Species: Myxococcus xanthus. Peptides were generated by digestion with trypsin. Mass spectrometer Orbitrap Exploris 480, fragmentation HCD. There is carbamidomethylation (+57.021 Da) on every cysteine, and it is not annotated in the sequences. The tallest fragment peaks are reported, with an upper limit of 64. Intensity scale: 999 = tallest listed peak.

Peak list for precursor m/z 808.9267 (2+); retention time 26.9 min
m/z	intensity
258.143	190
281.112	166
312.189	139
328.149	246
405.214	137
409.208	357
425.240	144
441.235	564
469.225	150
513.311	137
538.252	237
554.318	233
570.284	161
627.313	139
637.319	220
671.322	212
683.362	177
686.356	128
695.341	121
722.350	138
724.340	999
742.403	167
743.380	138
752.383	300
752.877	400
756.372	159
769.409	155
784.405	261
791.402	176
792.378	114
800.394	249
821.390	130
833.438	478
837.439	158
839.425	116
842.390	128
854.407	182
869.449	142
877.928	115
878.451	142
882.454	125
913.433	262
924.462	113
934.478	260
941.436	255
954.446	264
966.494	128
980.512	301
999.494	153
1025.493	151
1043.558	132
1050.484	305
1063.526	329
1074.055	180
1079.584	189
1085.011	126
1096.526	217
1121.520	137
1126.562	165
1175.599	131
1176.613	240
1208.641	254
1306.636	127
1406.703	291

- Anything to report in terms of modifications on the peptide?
  No reportable modification.

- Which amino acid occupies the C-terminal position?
  Residue: aspartate (D).

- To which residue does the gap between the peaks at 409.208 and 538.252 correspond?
  A residue mass of 129.043, that of glutamate (E), matches the observed gap of 129.044.

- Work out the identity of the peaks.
  281.112 y2+
409.208 y3+
538.252 y4+
637.319 y5+
833.438 y7+
934.478 y8+
1063.526 y9+
1176.613 y10+
1406.703 y12+
752.383 y13++
312.189 b3+
441.235 b4+
554.318 b5+
683.362 b6+
784.405 b7+
1079.584 b10+
1208.641 b11+
742.403 b13++
695.341 y12-NH3++
743.380 y13-H2O++
258.143 int(EK)
328.149 int(PTE)
405.214 int(EKF)
425.240 int(PVVE)
671.322 int(PTEIET)

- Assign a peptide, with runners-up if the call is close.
  1. LPTEIETPVVEKFD (firm, 99%)

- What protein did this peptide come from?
  Acriflavin resistance protein (BHS09_14305, A0AAE6KSB8), residues 117 to 130 (other genes whose proteins hold it: 1).